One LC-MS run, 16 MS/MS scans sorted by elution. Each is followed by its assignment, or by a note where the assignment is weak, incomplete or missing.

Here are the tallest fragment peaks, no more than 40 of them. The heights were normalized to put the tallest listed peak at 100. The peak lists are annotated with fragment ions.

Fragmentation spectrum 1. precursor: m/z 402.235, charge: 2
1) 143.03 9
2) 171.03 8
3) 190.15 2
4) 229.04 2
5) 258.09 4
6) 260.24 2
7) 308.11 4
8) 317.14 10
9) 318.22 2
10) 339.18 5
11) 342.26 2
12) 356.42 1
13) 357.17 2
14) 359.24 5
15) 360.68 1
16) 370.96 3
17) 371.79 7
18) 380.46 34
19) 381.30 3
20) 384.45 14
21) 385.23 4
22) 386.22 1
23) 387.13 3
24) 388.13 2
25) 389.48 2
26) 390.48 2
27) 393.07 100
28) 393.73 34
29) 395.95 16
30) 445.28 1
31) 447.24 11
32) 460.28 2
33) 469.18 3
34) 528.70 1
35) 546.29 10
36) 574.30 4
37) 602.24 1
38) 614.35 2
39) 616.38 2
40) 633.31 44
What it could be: unassigned

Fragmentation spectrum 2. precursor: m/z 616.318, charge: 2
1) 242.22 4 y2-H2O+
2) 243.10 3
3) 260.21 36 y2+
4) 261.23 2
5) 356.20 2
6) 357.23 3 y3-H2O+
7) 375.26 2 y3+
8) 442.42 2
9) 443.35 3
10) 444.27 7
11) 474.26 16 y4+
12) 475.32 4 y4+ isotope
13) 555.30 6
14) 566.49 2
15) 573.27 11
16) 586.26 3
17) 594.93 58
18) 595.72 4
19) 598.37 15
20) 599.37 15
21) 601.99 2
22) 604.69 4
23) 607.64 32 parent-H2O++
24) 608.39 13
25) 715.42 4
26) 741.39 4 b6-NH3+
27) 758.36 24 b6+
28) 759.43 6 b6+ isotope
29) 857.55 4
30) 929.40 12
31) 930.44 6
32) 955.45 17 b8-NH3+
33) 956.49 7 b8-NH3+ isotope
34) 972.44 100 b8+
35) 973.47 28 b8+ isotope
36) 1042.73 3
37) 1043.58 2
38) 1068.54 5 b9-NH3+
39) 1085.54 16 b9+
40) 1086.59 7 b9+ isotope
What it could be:
1. [+43.0058]-SVQREDVDIK	35%

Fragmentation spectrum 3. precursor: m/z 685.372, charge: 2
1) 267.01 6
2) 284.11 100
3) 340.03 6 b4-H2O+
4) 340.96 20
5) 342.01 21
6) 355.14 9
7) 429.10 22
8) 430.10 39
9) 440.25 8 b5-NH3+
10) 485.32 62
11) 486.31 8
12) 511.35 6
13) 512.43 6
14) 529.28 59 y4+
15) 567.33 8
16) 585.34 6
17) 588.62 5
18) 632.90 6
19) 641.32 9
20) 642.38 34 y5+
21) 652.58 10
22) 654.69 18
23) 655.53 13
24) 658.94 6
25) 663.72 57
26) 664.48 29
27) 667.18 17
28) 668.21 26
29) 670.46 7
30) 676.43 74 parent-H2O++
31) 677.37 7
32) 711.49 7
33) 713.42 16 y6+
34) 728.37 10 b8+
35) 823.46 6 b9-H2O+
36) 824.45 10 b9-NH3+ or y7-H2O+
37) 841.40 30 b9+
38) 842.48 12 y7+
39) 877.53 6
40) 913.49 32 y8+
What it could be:
1. QSAAVAEAIPK[+43.0058]NK	35%

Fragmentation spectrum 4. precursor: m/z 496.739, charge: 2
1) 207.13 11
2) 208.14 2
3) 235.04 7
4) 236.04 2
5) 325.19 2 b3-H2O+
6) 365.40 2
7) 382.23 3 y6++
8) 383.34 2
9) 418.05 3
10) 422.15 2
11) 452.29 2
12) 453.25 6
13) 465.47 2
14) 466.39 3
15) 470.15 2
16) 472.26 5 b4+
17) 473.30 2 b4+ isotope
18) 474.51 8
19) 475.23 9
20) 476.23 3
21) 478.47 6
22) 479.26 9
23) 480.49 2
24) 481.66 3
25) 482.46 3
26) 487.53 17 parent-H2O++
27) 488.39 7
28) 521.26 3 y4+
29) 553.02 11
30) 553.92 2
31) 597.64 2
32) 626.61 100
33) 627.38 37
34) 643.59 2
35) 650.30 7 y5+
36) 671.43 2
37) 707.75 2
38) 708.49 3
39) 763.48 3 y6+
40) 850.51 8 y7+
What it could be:
1. [+43.0058]-VSLEENMK	40%

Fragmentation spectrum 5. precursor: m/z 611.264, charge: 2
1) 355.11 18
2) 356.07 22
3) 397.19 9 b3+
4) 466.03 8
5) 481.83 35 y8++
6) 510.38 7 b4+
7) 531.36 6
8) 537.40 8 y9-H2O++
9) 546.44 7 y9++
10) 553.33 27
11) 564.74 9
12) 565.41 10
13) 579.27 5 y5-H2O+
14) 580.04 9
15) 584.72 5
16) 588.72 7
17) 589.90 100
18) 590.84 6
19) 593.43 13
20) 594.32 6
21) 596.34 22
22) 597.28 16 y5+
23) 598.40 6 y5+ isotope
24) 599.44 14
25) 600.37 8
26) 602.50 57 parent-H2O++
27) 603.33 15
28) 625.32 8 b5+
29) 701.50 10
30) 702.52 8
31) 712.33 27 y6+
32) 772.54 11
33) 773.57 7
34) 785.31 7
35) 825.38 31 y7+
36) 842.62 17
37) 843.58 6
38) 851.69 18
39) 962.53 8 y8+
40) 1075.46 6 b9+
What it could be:
1. [+43.0058]-SEHLDMFGDK	85%
Modifications: carbamylation on the N-terminus
Bond coverage: 6 of 9
Protein: Pyruvate carboxylase (pyc, Q9KWU4)
Protein positions: 112-121

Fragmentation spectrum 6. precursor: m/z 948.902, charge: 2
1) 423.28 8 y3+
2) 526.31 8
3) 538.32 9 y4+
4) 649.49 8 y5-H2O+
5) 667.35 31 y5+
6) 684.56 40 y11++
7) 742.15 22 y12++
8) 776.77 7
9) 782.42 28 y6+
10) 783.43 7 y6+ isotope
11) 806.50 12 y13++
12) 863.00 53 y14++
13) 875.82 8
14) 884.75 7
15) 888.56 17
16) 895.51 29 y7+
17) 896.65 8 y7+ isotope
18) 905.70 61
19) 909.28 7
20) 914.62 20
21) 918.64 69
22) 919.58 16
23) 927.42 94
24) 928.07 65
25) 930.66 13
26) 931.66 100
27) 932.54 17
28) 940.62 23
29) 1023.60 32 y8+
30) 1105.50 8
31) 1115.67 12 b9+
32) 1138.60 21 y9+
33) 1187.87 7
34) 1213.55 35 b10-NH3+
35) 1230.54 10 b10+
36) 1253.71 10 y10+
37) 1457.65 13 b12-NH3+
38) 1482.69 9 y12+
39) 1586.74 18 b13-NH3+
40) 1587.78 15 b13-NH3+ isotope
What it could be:
1. [+43.0058]-EIEDNDDKIDEDEFK	85%
Modifications: carbamylation on the N-terminus
Bond coverage: 12 of 14
Protein: Uncharacterized metallophosphoesterase-like protein YydB (yydB, Q45600)
Protein positions: 324-338

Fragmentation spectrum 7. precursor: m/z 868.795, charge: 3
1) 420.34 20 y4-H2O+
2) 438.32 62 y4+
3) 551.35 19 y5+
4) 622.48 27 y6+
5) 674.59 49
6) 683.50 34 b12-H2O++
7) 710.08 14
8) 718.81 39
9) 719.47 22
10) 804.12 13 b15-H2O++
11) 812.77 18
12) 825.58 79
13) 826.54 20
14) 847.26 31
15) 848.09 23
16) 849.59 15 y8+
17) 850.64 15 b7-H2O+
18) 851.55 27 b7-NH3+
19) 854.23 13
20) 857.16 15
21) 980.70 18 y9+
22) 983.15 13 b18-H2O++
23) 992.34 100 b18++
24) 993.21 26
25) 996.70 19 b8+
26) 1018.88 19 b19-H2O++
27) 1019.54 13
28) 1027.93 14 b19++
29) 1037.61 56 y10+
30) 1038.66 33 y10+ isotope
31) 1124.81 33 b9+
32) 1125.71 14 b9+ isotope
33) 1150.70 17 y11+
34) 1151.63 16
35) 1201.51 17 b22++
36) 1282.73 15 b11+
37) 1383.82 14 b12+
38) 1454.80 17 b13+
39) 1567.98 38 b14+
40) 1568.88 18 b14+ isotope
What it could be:
1. [+43.0058]-QAILNREQQGTTAIGMNIAIPHGK	85%
Modifications: carbamylation on the N-terminus
Bond coverage: 12 of 23
Protein: PTS system mannose-specific EIIBCA component (manP, O31645)
Protein positions: 545-568

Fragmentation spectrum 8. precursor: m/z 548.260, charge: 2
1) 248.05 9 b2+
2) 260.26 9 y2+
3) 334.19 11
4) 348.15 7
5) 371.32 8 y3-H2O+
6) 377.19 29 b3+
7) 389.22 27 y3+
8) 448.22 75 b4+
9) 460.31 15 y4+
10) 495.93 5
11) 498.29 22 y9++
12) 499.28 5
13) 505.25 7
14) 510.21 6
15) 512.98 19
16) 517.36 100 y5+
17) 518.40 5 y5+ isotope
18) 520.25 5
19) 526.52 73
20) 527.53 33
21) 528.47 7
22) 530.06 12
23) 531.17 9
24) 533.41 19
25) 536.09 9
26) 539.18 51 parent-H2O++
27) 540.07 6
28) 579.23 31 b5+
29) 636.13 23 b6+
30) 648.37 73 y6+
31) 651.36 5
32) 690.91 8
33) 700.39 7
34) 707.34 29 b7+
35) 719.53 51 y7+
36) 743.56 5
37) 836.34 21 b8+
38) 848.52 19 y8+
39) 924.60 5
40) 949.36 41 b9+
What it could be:
1. [+43.0058]-GFEAMGAEIK	90%
Modifications: carbamylation on the N-terminus
Bond coverage: 9 of 9
Protein: UDP-N-acetylglucosamine 1-carboxyvinyltransferase 1 (murAA, P70965)
Protein positions: 130-139

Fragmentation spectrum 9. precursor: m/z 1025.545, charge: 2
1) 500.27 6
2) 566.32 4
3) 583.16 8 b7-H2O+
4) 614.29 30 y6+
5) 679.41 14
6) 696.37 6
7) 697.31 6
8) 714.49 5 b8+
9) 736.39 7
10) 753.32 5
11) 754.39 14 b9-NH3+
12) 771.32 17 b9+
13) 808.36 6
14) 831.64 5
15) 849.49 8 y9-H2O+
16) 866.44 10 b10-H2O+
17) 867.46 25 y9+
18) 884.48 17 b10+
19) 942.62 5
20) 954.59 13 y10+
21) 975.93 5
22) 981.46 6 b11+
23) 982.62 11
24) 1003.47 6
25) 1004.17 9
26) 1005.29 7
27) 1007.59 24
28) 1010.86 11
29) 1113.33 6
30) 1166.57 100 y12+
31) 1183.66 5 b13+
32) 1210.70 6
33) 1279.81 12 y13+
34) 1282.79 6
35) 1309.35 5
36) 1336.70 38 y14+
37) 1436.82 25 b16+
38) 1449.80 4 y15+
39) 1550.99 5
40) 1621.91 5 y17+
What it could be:
1. [+57.0215]-AGSGVATLGLPDSPGVPEGIAK	35%

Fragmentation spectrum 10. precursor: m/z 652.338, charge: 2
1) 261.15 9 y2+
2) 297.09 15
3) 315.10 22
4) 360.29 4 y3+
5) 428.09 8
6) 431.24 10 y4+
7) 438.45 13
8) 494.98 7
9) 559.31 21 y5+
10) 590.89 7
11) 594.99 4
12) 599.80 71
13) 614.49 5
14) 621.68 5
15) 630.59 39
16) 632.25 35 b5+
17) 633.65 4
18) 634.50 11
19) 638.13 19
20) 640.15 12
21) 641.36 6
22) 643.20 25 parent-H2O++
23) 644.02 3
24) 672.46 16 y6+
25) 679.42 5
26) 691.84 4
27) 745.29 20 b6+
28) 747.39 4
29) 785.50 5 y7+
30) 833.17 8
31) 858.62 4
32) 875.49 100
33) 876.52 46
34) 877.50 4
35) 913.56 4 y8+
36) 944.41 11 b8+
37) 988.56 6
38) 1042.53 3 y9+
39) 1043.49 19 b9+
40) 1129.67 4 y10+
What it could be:
1. [+43.0058]-MSEQLIQAVNK	85%
Modifications: carbamylation on the N-terminus
Bond coverage: 9 of 10
Protein: General stress protein 20U (dps, P80879)
Protein positions: 1-11

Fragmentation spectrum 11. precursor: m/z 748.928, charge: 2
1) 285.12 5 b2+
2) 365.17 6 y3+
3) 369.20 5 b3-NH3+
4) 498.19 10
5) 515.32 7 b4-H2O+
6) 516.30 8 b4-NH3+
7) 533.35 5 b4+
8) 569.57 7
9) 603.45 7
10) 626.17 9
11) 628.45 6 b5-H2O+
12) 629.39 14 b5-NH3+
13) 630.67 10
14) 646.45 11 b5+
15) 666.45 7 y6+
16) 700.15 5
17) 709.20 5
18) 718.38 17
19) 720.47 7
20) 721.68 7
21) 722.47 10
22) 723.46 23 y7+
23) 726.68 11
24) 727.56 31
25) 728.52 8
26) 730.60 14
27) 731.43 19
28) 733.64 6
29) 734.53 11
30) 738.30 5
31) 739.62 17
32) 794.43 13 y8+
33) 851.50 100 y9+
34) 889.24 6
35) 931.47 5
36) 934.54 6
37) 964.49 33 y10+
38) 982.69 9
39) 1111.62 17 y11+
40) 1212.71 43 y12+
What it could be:
1. [+43.0058]-KITFIGAGSTIFAK	70%
2. K[+43.0058]ITFIGAGSTIFAK	20%
Too few site-determining ions to place the modification firmly.
Protein: Alpha-galactosidase (melA, O34645)
Protein positions: 3-16

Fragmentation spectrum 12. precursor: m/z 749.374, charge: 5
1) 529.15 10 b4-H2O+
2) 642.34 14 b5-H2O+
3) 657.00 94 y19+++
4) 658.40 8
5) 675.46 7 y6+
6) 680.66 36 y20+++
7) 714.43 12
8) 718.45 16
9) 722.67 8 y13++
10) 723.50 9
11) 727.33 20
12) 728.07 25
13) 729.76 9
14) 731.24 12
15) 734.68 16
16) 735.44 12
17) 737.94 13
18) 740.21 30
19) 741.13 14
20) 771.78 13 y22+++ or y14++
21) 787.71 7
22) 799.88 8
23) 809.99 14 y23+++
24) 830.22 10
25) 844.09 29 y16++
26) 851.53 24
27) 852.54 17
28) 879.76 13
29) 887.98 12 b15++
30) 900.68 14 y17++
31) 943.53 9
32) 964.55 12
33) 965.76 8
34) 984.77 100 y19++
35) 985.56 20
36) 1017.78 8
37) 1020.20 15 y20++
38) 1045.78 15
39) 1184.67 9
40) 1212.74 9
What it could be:
1. EC[+57.0215]QELVERTGIDC[+57.0215]LAPALGSVHGPYKGEPNLGFK picked at isotope +1	90%
Modifications: carbamidomethylation on C2 and carbamidomethylation on C13
Bond coverage: 7 of 33
Protein: Probable fructose-bisphosphate aldolase (fbaA, P13243)
Protein positions: 160-193

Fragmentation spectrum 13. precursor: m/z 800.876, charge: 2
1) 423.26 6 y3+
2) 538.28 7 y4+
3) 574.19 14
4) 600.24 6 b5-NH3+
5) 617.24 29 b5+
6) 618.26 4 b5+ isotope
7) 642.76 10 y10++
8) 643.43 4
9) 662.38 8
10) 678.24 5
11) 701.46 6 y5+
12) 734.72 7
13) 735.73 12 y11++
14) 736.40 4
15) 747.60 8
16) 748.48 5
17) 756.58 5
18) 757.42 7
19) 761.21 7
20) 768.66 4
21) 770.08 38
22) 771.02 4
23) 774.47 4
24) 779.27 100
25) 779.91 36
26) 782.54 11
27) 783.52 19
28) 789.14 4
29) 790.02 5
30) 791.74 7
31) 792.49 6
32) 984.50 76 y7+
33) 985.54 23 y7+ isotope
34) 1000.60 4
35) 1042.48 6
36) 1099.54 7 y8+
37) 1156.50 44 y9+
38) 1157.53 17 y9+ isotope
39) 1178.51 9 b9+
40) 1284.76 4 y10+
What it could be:
1. [+43.0058]-SWKGDPWYDYLK	80%

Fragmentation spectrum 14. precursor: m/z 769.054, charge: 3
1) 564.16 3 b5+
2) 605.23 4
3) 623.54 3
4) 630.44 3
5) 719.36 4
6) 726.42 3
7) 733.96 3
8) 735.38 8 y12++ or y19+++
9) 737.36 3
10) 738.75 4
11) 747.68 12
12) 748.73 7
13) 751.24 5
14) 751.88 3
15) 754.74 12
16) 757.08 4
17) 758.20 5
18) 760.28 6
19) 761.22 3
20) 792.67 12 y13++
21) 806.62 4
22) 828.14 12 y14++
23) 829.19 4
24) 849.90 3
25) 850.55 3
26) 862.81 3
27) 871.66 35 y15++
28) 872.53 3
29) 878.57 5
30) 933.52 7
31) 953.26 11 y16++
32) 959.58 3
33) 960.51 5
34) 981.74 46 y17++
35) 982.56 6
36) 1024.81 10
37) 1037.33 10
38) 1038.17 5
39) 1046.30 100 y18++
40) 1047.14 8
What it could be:
1. TLEGYSADDLVTVLK[+43.0058]NHC[+57.0215]VK	25%
2. TLEGYSADDLVTVLKNHC[+57.0215]VK[+43.0058]	10%
Too few site-determining ions to place the modification firmly.

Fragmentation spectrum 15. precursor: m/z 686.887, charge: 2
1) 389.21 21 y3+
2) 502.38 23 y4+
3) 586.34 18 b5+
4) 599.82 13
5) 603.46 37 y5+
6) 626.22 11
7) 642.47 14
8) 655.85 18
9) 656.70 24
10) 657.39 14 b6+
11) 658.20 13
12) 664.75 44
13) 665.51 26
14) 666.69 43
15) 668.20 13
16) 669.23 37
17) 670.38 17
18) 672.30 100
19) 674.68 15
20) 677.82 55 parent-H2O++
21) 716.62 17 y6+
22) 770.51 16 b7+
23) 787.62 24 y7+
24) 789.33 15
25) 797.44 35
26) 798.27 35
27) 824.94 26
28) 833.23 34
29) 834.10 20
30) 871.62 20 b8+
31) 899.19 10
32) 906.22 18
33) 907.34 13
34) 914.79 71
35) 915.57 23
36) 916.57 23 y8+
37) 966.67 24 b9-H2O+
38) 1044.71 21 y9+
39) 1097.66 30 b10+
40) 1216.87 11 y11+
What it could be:
1. [+43.0058]-LTAQEALTLIEK	85%
Modifications: carbamylation on the N-terminus
Bond coverage: 9 of 11
Protein: Uncharacterized protein YvlB (yvlB, O34628)
Protein positions: 17-28

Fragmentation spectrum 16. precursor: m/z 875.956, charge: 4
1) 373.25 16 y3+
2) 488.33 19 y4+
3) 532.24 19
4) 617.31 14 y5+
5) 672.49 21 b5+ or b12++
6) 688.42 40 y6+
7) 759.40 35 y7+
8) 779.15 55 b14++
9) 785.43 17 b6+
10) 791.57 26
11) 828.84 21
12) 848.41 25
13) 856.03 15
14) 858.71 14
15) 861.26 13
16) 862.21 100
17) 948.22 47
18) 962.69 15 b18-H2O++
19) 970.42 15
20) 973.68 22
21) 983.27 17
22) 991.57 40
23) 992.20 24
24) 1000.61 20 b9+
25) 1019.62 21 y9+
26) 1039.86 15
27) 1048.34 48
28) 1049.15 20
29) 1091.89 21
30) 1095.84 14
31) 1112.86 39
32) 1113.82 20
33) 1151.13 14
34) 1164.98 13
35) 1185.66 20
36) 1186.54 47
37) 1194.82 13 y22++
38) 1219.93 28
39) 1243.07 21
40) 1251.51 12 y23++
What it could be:
1. [+43.0058]-DRIIMLGSAIDDNVANSIVSQLLFLAAEDPEK	35%

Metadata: The sample comes from Bacillus subtilis subsp. subtilis str. 168. Sample conditions: strain: 168 trp+; material: cells; extract: Lys-C digest; method: LTQ Orbitrap Elite, CID. Fragmented by CID. Fragment masses are of low resolution, good to about 0.5 m/z.